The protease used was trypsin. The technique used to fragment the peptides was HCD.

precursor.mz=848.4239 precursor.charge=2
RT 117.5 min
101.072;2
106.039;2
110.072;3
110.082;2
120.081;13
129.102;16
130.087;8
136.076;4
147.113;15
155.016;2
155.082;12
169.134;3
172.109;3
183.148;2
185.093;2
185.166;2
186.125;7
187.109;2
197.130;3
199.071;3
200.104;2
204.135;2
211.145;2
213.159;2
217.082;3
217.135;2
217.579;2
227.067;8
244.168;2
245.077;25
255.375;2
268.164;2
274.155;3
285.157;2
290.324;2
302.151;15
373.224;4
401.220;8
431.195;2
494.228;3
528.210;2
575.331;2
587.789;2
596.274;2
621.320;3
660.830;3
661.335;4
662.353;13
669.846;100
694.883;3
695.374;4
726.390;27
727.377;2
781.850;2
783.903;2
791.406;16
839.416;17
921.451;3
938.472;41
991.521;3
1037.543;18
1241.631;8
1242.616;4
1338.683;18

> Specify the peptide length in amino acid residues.
It contains 15 residues.

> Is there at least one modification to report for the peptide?
No.

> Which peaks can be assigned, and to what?
147.113 = y1, 575.331 = y5, 662.353 = y6, 791.406 = y7, 938.472 = y8, 1037.543 = y9, 1241.631 = y11, 621.320 = y11++, 1338.683 = y12, 669.846 = y12++, 726.390 = y13++, 783.903 = y14++, 245.077 = b2, 129.102 = y1-H2O, 130.087 = y1-NH3, 921.451 = y8-NH3, 661.335 = y12-NH3++, 227.067 = b2-H2O, 494.228 = b5-H2O, 217.082 = a2, 839.416 = precursor-H2O++, 155.082 = internal-PG, 183.148 = internal-LP-CO, 211.145 = internal-LP, 268.164 = internal-LPG, 302.151 = internal-PGF, 401.220 = internal-PGFV, 120.081 = immonium F

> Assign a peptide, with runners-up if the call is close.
{"EDLPGFVFESNRGTK": "almost certain"}